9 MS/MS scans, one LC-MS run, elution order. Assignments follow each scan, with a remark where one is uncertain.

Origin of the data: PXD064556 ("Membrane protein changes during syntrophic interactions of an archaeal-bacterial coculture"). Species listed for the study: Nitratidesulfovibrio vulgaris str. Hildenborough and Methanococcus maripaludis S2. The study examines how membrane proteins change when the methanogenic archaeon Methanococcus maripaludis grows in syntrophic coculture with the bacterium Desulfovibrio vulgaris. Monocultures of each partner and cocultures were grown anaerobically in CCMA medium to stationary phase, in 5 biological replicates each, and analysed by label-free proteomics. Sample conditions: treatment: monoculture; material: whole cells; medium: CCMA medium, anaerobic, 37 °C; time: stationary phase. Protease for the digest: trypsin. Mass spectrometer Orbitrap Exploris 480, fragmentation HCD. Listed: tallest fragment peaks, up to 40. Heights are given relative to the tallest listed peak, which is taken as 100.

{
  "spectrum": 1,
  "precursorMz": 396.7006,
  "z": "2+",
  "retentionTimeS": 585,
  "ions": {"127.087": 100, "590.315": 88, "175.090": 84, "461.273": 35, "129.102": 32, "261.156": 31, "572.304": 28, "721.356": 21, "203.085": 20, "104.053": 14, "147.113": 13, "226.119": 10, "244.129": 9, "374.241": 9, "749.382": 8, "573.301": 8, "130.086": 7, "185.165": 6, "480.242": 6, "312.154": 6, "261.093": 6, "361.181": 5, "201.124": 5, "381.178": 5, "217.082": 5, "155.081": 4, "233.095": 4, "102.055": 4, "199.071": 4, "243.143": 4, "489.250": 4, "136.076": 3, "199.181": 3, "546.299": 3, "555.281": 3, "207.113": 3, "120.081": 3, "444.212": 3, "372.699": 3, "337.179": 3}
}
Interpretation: AMESLNK
Est. probability: 99%
Other possibilities: n/a
Mods: none | Formula: C32H57N9O12S | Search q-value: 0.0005 | Protein's organism: Methanococcus maripaludis
Interpreted peaks: imm. E at 102.055, imm. M at 104.053, y(1)-H2O at 129.102, y(1)-NH3 at 130.086, y(1) at 147.113, a(2) at 175.090, int ES-H2O at 199.071, int SL at 201.124, b(2) at 203.085, int ES at 217.082, int ME-CO at 233.095, y(2)-NH3 at 244.129, int ME at 261.093, y(2) at 261.156, y(6)²⁺ at 361.181, y(3) at 374.241, int ESLN at 444.212, y(4) at 461.273, y(5)-H2O at 572.304, y(5) at 590.315, y(6) at 721.356

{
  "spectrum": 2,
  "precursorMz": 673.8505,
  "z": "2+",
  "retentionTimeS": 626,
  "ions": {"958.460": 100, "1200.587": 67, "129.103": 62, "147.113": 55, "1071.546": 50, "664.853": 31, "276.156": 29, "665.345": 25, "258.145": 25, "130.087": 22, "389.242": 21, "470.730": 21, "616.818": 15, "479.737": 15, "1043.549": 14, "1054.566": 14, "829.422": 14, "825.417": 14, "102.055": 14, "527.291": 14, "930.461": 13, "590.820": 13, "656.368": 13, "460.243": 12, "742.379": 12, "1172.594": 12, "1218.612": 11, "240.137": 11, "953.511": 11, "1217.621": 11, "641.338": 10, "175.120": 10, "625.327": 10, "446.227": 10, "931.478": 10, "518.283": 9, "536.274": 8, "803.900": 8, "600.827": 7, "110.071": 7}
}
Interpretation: AGRIENTSELEK
Est. probability: 99%
Other possibilities: n/a
Mods: none | Formula: C55H95N17O22 | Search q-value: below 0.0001 | Protein's organism: Methanococcus maripaludis
Interpreted peaks: imm. E at 102.055, y(1)-H2O at 129.103, y(1)-NH3 at 130.087, y(1) at 147.113, y(2)-H2O at 258.145, y(2) at 276.156, y(3) at 389.242, b(9)-H2O²⁺ at 470.730, b(9)²⁺ at 479.737, y(4) at 518.283, b(5) at 527.291, b(10)²⁺ at 536.274, b(6) at 641.338, prec-H2O²⁺ at 664.853, prec-NH3²⁺ at 665.345, b(7) at 742.379, b(8) at 829.422, a(9) at 930.461, b(9) at 958.460, a(10) at 1043.549, b(10) at 1071.546, a(11) at 1172.594, b(11) at 1200.587

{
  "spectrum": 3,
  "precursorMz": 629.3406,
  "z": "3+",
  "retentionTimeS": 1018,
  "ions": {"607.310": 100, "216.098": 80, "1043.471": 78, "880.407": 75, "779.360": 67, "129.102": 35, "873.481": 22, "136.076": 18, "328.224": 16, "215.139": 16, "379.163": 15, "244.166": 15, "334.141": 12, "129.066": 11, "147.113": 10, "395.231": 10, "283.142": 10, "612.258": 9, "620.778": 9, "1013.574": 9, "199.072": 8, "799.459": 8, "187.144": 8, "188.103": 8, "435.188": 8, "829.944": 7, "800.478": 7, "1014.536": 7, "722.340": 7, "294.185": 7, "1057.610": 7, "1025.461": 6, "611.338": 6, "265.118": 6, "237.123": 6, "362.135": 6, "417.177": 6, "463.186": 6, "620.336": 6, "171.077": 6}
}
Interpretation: INSNETAVAIPKTEAATR
Est. probability: 60%
Other possibilities: n/a
Interpreted peaks: b(12)-NH3²⁺ at 611.338, y(16)²⁺ at 829.944, y(8) at 873.481, y(10) at 1057.610
Likely interfering peptide: TNYTGDPDTFK (2+), giving y(1) at 147.113, b(2) at 216.098, b(3) at 379.163, y(3) at 395.231, y(5) at 607.310, y(6) at 722.340, y(7) at 779.360, y(8) at 880.407, y(9) at 1043.471

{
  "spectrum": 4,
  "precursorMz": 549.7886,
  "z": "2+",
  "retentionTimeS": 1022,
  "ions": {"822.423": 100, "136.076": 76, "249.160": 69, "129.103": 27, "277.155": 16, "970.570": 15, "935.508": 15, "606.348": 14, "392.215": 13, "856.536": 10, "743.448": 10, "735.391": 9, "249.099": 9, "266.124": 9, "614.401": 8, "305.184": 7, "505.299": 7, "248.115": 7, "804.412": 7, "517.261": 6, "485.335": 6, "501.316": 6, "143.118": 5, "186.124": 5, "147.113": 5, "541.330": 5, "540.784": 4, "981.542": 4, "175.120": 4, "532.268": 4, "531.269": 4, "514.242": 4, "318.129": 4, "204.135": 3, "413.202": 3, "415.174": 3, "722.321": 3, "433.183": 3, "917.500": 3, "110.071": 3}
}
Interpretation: YLSETLSTGK
Est. probability: 99%
Other possibilities: n/a
Mods: none | Formula: C48H79N11O18 | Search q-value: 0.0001 | Protein's organism: Methanococcus maripaludis
Interpreted peaks: y(1)-H2O at 129.103, imm. Y at 136.076, y(1) at 147.113, y(2)-H2O at 186.124, y(2) at 204.135, a(2) at 249.160, b(2) at 277.155, y(3) at 305.184, int SET at 318.129, y(4) at 392.215, y(5) at 505.299, prec-H2O²⁺ at 540.784, y(6) at 606.348, y(7) at 735.391, y(8)-H2O at 804.412, y(8) at 822.423, y(9)-H2O at 917.500, y(9) at 935.508
Likely interfering peptide: KNLEIVGAVR (2+), giving y(1) at 175.120, y(5) at 501.316, y(6) at 614.401, y(7) at 743.448, y(9) at 970.570

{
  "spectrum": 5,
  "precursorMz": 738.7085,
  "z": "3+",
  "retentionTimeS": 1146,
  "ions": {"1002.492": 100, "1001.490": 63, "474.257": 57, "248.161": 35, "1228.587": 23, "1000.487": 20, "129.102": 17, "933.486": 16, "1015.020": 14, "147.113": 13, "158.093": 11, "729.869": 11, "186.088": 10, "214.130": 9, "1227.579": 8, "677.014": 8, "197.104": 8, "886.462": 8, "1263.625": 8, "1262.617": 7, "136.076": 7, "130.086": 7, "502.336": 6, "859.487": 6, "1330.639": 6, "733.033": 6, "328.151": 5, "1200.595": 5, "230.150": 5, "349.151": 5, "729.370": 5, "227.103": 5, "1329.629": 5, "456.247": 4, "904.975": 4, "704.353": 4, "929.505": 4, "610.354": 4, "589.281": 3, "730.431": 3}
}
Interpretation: NAYGSQKDSFEKEIDLGGKK
Est. probability: 90%
Other possibilities: n/a
Mods: none | Formula: C96H152N26O34 | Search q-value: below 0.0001 | Protein's organism: Methanococcus maripaludis
Interpreted peaks: y(1)-H2O at 129.102, y(1)-NH3 at 130.086, imm. Y at 136.076, y(1) at 147.113, a(2) at 158.093, b(2) at 186.088, b(3) at 349.151, y(5) at 502.336, y(18)³⁺ at 677.014, prec-NH3³⁺ at 733.033, y(8) at 859.487, y(16)²⁺ at 904.975, y(17)²⁺ at 933.486, y(18)²⁺ at 1015.020

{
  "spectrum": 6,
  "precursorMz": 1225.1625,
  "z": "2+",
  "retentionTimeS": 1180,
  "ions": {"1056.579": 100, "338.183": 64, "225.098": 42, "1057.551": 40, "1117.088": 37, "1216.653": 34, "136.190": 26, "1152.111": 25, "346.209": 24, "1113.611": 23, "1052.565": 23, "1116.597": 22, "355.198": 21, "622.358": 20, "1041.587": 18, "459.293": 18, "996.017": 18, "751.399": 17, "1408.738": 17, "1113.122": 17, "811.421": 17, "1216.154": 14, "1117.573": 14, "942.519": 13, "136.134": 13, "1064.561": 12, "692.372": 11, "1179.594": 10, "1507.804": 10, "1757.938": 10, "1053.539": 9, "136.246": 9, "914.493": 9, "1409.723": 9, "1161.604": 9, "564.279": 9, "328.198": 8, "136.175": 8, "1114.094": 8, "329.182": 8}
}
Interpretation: SHIPEKHLVTKDEAIEYIQAK
Est. probability: 99%
Other possibilities: n/a
Mods: none | Formula: C110H177N29O34 | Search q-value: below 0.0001 | Protein's organism: Methanococcus maripaludis
Interpreted peaks: b(2) at 225.098, y(3)-H2O at 328.198, y(3)-NH3 at 329.182, b(3) at 338.183, y(3) at 346.209, int PEK at 355.198, y(4) at 459.293, b(5) at 564.279, y(5) at 622.358, b(6) at 692.372, y(6) at 751.399, b(7)-H2O at 811.421, b(16)²⁺ at 914.493, b(8) at 942.519, b(17)²⁺ at 996.017, b(9) at 1041.587, b(18)²⁺ at 1052.565, y(18)²⁺ at 1056.579, y(9) at 1064.561, y(19)²⁺ at 1113.122, b(19)²⁺ at 1116.597, b(20)²⁺ at 1152.111, y(10) at 1179.594, prec-H2O²⁺ at 1216.154, prec-NH3²⁺ at 1216.653, y(12) at 1408.738, y(13) at 1507.804, y(15) at 1757.938

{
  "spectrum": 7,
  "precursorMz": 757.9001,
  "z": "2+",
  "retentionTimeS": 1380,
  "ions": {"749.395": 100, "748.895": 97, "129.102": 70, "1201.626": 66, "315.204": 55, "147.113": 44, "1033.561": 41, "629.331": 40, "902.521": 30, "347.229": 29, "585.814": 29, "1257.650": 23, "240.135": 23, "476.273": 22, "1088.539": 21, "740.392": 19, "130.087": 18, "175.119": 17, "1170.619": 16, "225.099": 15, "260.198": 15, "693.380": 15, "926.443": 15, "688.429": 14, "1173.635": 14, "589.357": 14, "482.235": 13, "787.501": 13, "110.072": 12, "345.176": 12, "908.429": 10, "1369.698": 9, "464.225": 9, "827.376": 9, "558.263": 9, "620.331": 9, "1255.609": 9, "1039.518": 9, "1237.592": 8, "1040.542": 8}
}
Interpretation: EKSHMDVVIESLK
Est. probability: 99%
Other possibilities: n/a
Mods: none | Formula: C65H111N17O22S | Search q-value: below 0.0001 | Protein's organism: Methanococcus maripaludis
Interpreted peaks: imm. H at 110.072, y(1)-H2O at 129.102, y(1)-NH3 at 130.087, y(1) at 147.113, int SH at 225.099, b(2)-H2O at 240.135, y(2) at 260.198, b(3) at 345.176, y(3) at 347.229, b(4)-H2O at 464.225, y(4) at 476.273, b(4) at 482.235, y(10)²⁺ at 585.814, y(5) at 589.357, y(11)-H2O²⁺ at 620.331, y(11)²⁺ at 629.331, y(6) at 688.429, y(12)²⁺ at 693.380, prec-H2O²⁺ at 748.895, prec-NH3²⁺ at 749.395, y(7) at 787.501, b(7) at 827.376, y(8) at 902.521, b(8)-H2O at 908.429, b(8) at 926.443, y(9) at 1033.561, b(9) at 1039.518, y(10) at 1170.619, b(11)-H2O at 1237.592, b(11) at 1255.609, y(11) at 1257.650

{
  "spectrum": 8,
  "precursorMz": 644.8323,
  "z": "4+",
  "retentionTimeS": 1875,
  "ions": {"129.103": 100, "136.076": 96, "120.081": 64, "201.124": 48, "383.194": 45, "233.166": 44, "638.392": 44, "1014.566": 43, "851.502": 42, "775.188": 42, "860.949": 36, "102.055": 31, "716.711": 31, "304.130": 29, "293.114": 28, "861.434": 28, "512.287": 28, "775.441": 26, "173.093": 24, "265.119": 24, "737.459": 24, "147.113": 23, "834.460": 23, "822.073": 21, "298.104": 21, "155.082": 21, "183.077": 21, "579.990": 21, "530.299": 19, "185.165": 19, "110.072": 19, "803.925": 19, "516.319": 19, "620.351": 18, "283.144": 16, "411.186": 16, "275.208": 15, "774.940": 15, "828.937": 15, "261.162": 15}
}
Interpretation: EADIAGIHLLDNNGEYNVSYLKK
Est. probability: 90%
Other possibilities: n/a
Mods: none | Formula: C114H178N30O38 | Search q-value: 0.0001 | Protein's organism: Methanococcus maripaludis
Interpreted peaks: a(1) at 102.055, imm. H at 110.072, y(1)-H2O at 129.103, imm. Y at 136.076, y(1) at 147.113, a(2) at 173.093, b(2)-H2O at 183.077, y(2) at 275.208, b(3)-H2O at 298.104, b(4)-H2O at 411.186, y(5) at 638.392, y(19)³⁺ at 716.711, y(6) at 737.459, y(7) at 851.502, y(8) at 1014.566

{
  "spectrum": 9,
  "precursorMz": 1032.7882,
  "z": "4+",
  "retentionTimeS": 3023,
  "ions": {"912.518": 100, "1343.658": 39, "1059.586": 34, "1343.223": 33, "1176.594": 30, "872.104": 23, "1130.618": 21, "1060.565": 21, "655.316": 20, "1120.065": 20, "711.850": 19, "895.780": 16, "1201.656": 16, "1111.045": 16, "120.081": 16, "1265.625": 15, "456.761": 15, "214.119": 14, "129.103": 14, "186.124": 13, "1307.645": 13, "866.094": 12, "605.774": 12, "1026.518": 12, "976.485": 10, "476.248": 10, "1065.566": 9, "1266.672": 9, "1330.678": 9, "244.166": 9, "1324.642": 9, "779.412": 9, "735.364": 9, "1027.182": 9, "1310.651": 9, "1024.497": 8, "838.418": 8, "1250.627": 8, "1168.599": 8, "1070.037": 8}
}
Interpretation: YSHVQHIESEVLGTLKDNSTIFDAIEAAFPAGTLTGAPK
Est. probability: 90%
Other possibilities: n/a
Mods: none | Formula: C185H287N47O60 | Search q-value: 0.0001 | Protein's organism: Methanococcus maripaludis
Interpreted peaks: imm. F at 120.081, y(1)-H2O at 129.103, y(2) at 244.166, y(10)²⁺ at 456.761, b(10)²⁺ at 605.774, b(11)²⁺ at 655.316, b(12)²⁺ at 711.850, b(15)-H2O²⁺ at 838.418, b(23)³⁺ at 872.104, b(24)³⁺ at 895.780, y(10) at 912.518, b(26)³⁺ at 976.485, y(11) at 1059.586, b(20)-H2O²⁺ at 1111.045, b(20)²⁺ at 1120.065, y(12) at 1130.618, b(21)²⁺ at 1176.594, y(13) at 1201.656, b(23)²⁺ at 1307.645, y(14) at 1330.678